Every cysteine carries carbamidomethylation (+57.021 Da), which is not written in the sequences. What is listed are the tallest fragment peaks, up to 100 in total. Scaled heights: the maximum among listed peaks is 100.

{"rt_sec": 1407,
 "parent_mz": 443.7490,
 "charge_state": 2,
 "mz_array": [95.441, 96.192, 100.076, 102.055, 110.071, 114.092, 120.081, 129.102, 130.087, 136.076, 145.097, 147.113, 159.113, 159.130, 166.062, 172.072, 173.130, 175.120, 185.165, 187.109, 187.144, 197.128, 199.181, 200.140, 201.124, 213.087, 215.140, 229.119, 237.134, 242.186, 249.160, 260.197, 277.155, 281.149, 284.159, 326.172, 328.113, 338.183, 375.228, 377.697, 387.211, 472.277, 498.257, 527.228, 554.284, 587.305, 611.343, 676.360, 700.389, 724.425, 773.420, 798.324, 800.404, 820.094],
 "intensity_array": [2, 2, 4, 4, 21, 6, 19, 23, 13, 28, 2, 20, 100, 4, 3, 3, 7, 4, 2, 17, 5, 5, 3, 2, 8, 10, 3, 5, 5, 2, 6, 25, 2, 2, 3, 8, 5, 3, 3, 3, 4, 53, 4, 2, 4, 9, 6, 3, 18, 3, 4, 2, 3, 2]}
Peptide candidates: {"SVIDPDLK": "99%"}
PTMs: none; Monoisotopic mass: 885.4807 Da; Precursor error: +3.0 ppm; Explained intensity: 63%; Measured neutral mass: 885.483 Da; Order taken from the database: S1-V2
Ions assigned: 159.113 (a2), 472.277 (y4), 260.197 (y2), 129.102 (y1-H2O), 147.113 (y1), 700.389 (y6), 187.109 (b2), 130.087 (y1-NH3), 213.087 (DP internal), 587.305 (y5), 201.124 (ID-CO internal), 326.172 (IDP internal), 328.113 (DPD internal), 229.119 (ID internal), 375.228 (y3), 242.186 (y2-H2O)

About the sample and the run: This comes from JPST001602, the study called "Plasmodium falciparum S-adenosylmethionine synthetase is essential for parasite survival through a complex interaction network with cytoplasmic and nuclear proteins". Sample conditions: organism: Plasmodium falciparum; strain: NF54; extract: streptavidin pull-down of biotinylated proteins; method: nanoLC-MS/MS Orbitrap Exploris 480 DDA positive mode. Digested with trypsin. Fragmentation was done with HCD.